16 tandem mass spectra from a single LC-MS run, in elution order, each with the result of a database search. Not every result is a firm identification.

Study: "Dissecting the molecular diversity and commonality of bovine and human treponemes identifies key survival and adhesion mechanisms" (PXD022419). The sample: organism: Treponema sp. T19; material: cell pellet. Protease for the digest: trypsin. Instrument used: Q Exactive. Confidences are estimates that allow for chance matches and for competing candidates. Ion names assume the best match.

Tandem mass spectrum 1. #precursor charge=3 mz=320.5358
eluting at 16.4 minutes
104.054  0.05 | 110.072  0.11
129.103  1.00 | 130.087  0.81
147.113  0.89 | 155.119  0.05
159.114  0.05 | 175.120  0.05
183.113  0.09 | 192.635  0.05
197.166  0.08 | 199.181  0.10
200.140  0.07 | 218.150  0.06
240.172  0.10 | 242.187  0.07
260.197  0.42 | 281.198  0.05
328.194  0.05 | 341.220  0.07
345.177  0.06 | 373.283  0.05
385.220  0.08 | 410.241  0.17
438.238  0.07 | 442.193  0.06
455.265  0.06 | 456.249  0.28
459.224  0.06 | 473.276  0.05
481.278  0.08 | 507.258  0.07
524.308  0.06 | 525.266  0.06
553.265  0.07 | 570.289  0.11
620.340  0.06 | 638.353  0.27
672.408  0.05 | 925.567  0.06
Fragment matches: 129.103 (b2++); 130.087 (y1-NH3); 147.113 (y1); 240.172 (b2-NH3); 242.187 (y2-H2O); 260.197 (y2); 341.220 (b3-NH3); 345.177 (int KTD); 373.283 (y3); 455.265 (b4-H2O); 456.249 (b4-NH3); 459.224 (int KTDN); 473.276 (b4); 570.289 (b5-NH3)
Proposed peptides:
- KKTDNLLK (almost certain, 99%)

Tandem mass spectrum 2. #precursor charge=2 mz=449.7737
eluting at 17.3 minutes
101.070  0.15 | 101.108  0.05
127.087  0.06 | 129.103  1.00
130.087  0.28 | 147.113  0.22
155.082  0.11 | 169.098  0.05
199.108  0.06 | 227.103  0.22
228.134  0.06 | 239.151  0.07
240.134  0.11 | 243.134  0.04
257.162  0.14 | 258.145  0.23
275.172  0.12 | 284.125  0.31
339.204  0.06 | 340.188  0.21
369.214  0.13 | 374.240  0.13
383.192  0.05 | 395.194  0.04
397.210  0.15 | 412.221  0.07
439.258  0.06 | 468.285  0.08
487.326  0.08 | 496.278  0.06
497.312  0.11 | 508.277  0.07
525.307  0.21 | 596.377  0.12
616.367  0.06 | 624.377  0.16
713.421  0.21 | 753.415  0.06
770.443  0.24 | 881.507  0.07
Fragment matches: 101.070 (imm(Q)); 101.108 (a1); 129.103 (y1-H2O); 130.087 (y1-NH3); 147.113 (y1); 169.098 (b2-NH3); 257.162 (y2-H2O); 258.145 (y2-NH3); 275.172 (y2); 284.125 (int GPE); 340.188 (int PEI); 374.240 (y3); 395.194 (b4-NH3); 397.210 (int GPEI); 412.221 (b4); 439.258 (int PEIV); 487.326 (y4); 497.312 (a5); 508.277 (b5-NH3); 525.307 (b5); 596.377 (a6); 616.367 (y5); 624.377 (b6); 713.421 (y6); 753.415 (y7-NH3); 770.443 (y7)
Proposed peptides:
- KGPEIVQK (almost certain, 99%)

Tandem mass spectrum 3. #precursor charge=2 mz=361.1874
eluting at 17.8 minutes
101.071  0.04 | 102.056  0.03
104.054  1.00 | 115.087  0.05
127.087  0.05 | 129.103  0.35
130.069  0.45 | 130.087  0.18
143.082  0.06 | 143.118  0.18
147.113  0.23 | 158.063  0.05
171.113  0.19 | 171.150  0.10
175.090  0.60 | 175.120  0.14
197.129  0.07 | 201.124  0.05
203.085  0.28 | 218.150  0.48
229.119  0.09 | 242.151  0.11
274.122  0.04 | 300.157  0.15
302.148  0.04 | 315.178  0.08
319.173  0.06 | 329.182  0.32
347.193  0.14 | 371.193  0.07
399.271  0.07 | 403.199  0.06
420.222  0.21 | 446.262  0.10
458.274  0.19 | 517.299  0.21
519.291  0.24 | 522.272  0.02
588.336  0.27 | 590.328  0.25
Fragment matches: 104.054 (imm(M)); 175.090 (a2); 175.120 (y1); 203.085 (b2); 319.173 (y3); 329.182 (int AVTG); 403.199 (b4); 420.222 (y4); 519.291 (y5); 590.328 (y6)
Proposed peptides:
- MAVTGSR (almost certain, 99%)

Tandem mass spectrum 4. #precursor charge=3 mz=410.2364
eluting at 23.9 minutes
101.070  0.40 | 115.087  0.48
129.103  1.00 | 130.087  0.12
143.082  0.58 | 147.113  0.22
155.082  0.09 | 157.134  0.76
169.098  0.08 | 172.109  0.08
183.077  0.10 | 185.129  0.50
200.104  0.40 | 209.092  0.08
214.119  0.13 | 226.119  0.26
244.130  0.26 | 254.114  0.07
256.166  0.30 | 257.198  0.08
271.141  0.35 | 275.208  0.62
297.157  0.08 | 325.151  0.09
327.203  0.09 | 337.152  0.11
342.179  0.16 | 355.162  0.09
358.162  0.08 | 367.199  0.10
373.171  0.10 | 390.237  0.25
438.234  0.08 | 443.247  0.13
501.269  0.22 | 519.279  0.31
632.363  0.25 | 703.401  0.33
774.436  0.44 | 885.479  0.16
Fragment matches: 101.070 (imm(Q)); 115.087 (int AA-CO); 129.103 (y1-H2O); 130.087 (y1-NH3); 143.082 (int AA); 147.113 (y1); 157.134 (a2); 172.109 (int AQ-CO); 185.129 (b2); 200.104 (int AQ); 214.119 (int AAA); 244.130 (int DK); 256.166 (b3); 257.198 (y2-H2O); 271.141 (int AAQ); 275.208 (y2); 327.203 (b4); 342.179 (int AAAQ); 355.162 (int EDK-H2O); 358.162 (int IED); 373.171 (int EDK); 390.237 (y3); 438.234 (b5-NH3); 501.269 (y4-H2O); 519.279 (y4); 632.363 (y5); 703.401 (y6); 774.436 (y7)
Proposed peptides:
- LAAAQAAIEDKK (almost certain, 99%)

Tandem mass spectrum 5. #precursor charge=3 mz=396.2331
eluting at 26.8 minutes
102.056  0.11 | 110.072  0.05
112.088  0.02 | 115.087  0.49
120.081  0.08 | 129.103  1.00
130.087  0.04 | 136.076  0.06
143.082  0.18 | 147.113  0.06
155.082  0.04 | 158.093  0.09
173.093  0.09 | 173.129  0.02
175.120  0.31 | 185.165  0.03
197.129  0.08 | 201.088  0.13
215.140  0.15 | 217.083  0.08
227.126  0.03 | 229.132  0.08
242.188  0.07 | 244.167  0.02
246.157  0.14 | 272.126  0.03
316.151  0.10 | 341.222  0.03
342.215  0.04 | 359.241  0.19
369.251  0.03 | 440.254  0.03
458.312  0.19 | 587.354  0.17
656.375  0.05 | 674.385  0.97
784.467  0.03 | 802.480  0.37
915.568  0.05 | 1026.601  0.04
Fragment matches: 102.056 (imm(E)); 112.088 (imm(R-NH3)); 115.087 (a2); 143.082 (b2); 158.093 (y1-NH3); 173.093 (int AE-CO); 175.120 (y1); 201.088 (int AE); 217.083 (int SE); 229.132 (y2-NH3); 242.188 (int LK); 246.157 (y2); 272.126 (b3); 316.151 (int SEV); 342.215 (y3-NH3); 359.241 (y3); 458.312 (y4); 587.354 (y5); 656.375 (y6-H2O); 674.385 (y6); 784.467 (y7-H2O); 802.480 (y7); 915.568 (y8); 1026.601 (y9-H2O)
Proposed peptides:
- AAELKSEVIAR (almost certain, 99%)

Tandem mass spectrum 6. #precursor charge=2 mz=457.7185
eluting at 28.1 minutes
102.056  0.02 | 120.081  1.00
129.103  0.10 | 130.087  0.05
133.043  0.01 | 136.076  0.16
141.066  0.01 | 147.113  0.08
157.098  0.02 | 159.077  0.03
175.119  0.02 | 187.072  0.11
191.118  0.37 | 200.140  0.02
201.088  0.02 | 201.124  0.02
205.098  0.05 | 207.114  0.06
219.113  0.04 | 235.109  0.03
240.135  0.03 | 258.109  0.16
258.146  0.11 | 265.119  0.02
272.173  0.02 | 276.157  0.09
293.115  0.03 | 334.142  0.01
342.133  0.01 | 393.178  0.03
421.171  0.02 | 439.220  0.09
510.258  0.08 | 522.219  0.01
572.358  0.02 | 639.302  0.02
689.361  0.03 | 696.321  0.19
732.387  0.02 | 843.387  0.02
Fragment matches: 102.056 (imm(E)); 120.081 (imm(F)); 129.103 (y1-H2O); 130.087 (y1-NH3); 136.076 (imm(Y)); 147.113 (y1); 159.077 (int GE-CO); 187.072 (int GE); 191.118 (a2); 201.088 (int EA); 205.098 (int FG); 207.114 (int AY-CO); 219.113 (b2); 235.109 (int AY); 258.109 (int GEA); 258.146 (y2-H2O); 265.119 (int YE-CO); 276.157 (y2); 293.115 (int YE); 334.142 (int FGE); 421.171 (int GEAY); 439.220 (y3); 510.258 (y4); 639.302 (y5); 696.321 (y6); 843.387 (y7)
Proposed peptides:
- AFGEAYEK (almost certain, 99%)

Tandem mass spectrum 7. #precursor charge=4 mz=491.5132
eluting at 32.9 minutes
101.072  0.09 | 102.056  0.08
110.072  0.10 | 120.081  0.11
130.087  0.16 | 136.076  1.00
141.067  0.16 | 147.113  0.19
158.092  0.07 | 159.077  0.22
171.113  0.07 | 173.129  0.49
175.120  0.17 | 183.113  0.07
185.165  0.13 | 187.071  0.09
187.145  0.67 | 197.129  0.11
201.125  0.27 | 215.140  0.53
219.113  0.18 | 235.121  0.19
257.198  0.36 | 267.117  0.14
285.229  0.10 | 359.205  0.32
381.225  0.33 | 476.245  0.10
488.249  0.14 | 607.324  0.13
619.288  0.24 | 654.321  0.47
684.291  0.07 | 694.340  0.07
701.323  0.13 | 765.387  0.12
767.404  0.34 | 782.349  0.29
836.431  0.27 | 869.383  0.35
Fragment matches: 101.072 (imm(Q)); 102.056 (imm(E)); 110.072 (imm(H)); 130.087 (y1-NH3); 147.113 (y1); 381.225 (y3); 607.324 (y5); 684.291 (b6-NH3); 694.340 (y6); 701.323 (b6); 765.387 (y7); 836.431 (y8)
Proposed peptides:
- KENSQNILTVAASPEPHK (highly likely, 90%)
Likely co-fragmented peptide: LSYMEPSR (2+), giving 175.120 (y1); 201.125 (b2); 359.205 (y3); 488.249 (y4); 619.288 (y5); 782.349 (y6); 869.383 (y7)

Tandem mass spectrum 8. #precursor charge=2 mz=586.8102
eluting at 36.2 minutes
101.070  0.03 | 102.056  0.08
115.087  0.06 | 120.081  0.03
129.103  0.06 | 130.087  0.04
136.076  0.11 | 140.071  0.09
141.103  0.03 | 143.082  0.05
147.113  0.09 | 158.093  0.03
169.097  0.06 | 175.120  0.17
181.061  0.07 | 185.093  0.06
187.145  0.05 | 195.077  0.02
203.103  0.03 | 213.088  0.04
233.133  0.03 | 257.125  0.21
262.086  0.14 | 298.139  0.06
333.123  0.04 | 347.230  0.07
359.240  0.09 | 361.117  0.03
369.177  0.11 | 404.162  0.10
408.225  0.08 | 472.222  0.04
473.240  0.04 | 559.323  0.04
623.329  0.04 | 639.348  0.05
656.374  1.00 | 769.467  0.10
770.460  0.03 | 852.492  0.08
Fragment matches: 102.056 (imm(E)); 115.087 (a2); 141.103 (int PA-CO); 143.082 (b2); 158.093 (y1-NH3); 169.097 (int PA); 175.120 (y1); 257.125 (b3); 262.086 (int NM[+15.9949]); 298.139 (int PAE); 333.123 (int ANM[+15.9949]); 359.240 (y3); 369.177 (int PAEA); 404.162 (b4); 472.222 (int NM[+15.9949]IP); 559.323 (y5); 639.348 (y6-NH3); 656.374 (y6); 769.467 (y7); 852.492 (y8-CH4SO)
Proposed peptides:
- AANM[+15.9949]IPAEALR (almost certain, 99%)

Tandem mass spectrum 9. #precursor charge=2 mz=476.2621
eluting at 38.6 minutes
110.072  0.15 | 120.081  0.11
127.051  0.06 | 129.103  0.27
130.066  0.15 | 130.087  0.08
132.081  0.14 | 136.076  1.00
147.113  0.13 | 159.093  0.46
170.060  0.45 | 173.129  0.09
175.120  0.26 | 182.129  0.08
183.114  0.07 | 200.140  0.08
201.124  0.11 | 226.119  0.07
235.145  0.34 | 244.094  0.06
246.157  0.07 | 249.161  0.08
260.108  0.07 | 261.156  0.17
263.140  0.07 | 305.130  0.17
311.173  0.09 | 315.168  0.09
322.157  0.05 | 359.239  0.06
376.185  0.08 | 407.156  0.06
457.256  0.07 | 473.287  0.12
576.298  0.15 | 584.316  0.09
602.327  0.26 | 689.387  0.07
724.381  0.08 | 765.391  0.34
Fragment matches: 129.103 (y1-H2O); 130.087 (y1-NH3); 136.076 (imm(Y)); 147.113 (y1); 235.145 (a2); 261.156 (y2); 263.140 (b2); 376.185 (y3); 576.298 (y5); 689.387 (y6)
Proposed peptides:
- VYISLDNK (almost certain, 99%)
Likely co-fragmented peptide: WYENIAR (2+), giving 175.120 (y1); 246.157 (y2); 359.239 (y3); 473.287 (y4); 602.327 (y5); 765.391 (y6)

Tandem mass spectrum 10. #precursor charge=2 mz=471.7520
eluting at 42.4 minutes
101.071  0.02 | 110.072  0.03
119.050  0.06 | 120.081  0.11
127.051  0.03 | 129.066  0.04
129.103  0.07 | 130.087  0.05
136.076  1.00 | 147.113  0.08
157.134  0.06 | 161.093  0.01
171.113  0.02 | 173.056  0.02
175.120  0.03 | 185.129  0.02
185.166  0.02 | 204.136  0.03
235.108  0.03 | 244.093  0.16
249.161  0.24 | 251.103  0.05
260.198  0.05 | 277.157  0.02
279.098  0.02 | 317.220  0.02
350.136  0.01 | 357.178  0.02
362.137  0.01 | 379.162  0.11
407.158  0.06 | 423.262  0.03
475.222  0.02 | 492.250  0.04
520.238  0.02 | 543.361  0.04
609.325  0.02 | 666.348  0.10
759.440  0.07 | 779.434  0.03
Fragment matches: 129.103 (y1-H2O); 130.087 (y1-NH3); 136.076 (imm(Y)); 147.113 (y1); 244.093 (int EN); 249.161 (a2); 260.198 (y2); 277.157 (b2); 357.178 (int IEN); 407.158 (int ENY); 423.262 (y3); 492.250 (a4); 520.238 (b4); 666.348 (y5); 779.434 (y6)
Proposed peptides:
- YIENYIK (highly likely, 95%)

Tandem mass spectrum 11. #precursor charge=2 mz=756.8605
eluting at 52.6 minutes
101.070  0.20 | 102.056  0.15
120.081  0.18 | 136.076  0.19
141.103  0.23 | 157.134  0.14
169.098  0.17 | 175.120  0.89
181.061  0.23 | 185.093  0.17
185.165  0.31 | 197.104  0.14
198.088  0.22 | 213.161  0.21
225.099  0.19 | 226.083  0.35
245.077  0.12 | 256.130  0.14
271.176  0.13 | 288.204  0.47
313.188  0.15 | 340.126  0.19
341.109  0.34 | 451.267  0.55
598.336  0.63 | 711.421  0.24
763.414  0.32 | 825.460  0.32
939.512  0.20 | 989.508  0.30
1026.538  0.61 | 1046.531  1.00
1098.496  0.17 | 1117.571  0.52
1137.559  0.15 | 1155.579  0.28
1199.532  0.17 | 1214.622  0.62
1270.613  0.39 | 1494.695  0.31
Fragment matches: 101.070 (a1); 102.056 (imm(E)); 120.081 (imm(F)); 136.076 (imm(Y)); 175.120 (y1); 225.099 (b2-H2O); 226.083 (b2-NH3); 245.077 (int DE); 271.176 (y2-NH3); 288.204 (y2); 340.126 (b3-H2O); 341.109 (b3-NH3); 451.267 (y3); 598.336 (y4); 711.421 (y5); 825.460 (y6); 939.512 (y7); 1026.538 (y8); 1155.579 (y9); 1270.613 (y10)
Proposed peptides:
- QNDESNNLFYIR (almost certain, 99%)

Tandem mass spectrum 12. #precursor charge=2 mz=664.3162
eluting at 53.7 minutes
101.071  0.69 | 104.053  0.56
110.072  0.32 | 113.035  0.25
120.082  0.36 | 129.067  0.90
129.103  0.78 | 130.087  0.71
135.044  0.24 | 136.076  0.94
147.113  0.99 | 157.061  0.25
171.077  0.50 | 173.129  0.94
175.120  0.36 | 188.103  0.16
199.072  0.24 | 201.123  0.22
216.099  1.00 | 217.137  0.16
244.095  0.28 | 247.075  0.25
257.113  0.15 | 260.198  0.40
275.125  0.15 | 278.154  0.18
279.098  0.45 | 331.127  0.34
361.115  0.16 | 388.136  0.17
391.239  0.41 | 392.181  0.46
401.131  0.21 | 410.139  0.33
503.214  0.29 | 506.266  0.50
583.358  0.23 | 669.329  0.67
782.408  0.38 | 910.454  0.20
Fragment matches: 101.071 (imm(Q)); 104.053 (imm(M)); 129.103 (y1-H2O); 130.087 (y1-NH3); 136.076 (imm(Y)); 147.113 (y1); 188.103 (a2); 199.072 (b2-NH3); 216.099 (b2); 244.095 (int DQ); 247.075 (int DM); 260.198 (y2); 279.098 (int YD); 331.127 (int SDQ); 391.239 (y3); 392.181 (int LYD); 401.131 (b4-NH3); 410.139 (int YDM); 506.266 (y4); 669.329 (y5); 782.408 (y6)
Proposed peptides:
- TNSDQLYDMLK (almost certain, 99%)

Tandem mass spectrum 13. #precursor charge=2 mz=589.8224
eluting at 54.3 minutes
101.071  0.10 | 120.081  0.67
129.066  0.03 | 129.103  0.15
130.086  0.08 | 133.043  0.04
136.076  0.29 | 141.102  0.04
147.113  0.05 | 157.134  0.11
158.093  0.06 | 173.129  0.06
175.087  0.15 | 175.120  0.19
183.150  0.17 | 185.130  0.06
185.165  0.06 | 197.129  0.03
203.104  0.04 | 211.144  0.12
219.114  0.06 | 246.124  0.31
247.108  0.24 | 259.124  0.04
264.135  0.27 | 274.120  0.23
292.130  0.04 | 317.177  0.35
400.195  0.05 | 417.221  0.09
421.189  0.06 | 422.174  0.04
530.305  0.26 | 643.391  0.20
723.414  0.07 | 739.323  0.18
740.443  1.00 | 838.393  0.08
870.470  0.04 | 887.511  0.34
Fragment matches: 101.071 (a1); 120.081 (imm(F)); 136.076 (imm(Y)); 158.093 (y1-NH3); 175.120 (y1); 183.150 (int PL-CO); 211.144 (int PL); 264.135 (a2); 274.120 (b2-H2O); 292.130 (b2); 400.195 (y3-NH3); 417.221 (y3); 421.189 (b3-H2O); 422.174 (b3-NH3); 530.305 (y4); 643.391 (y5); 723.414 (y6-NH3); 740.443 (y6); 887.511 (y7)
Proposed peptides:
- QYFPLLQNR (almost certain, 99%)

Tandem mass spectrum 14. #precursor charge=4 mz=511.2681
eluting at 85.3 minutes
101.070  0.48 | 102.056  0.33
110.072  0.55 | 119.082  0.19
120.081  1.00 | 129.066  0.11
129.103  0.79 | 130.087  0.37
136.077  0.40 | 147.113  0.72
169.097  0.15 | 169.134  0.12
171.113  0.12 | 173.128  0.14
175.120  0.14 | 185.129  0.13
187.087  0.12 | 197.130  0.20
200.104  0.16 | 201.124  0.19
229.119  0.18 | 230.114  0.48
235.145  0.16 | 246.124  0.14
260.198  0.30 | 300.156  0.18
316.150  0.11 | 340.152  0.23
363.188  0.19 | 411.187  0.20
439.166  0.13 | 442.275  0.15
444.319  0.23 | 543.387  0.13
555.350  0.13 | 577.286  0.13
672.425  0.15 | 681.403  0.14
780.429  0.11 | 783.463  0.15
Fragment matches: 101.070 (imm(Q)); 102.056 (imm(E)); 129.103 (y1-H2O); 130.087 (y1-NH3); 147.113 (y1); 363.188 (y3); 577.286 (y5); 681.403 (b6)
Proposed peptides:
- RKDLPAIDDELAQDVSEK (about even, 60%)

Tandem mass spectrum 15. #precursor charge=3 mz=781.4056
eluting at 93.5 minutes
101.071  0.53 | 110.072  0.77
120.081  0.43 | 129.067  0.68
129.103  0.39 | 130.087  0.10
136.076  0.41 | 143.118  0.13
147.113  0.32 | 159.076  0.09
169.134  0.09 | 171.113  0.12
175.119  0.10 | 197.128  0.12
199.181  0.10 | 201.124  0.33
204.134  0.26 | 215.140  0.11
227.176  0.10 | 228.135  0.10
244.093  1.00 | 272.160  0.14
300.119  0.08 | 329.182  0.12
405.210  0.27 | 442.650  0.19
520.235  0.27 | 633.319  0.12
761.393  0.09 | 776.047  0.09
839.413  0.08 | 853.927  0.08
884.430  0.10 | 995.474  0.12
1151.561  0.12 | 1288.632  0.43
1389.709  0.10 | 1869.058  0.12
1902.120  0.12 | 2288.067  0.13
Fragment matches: 101.071 (a2); 110.072 (imm(H)); 129.067 (b2); 129.103 (y1-H2O); 130.087 (y1-NH3); 136.076 (imm(Y)); 143.118 (int GI-CO); 147.113 (y1); 159.076 (int TG); 171.113 (int GI); 197.128 (int LT-H2O); 204.134 (y2); 215.140 (int LT); 228.135 (int GVA); 244.093 (b3); 272.160 (int LTG); 405.210 (y4); 520.235 (y5); 633.319 (y6); 761.393 (y7); 995.474 (y9); 1151.561 (y11); 1288.632 (y12)
Proposed peptides:
- GADLTGIVDVLHGVAYQIDSNGK (almost certain, 99%)

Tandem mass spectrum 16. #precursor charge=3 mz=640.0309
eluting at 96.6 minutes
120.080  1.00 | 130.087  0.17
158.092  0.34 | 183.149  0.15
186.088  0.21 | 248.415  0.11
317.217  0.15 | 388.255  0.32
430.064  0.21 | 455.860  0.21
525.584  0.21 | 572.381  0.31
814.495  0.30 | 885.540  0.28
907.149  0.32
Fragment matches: 120.080 (imm(F)); 130.087 (y1-NH3); 158.092 (a2); 186.088 (b2); 317.217 (y3); 388.255 (y4); 572.381 (y6); 814.495 (y8); 885.540 (y9)
Proposed peptides:
- NASGVTLAFTAAELALAGIK (highly likely, 90%)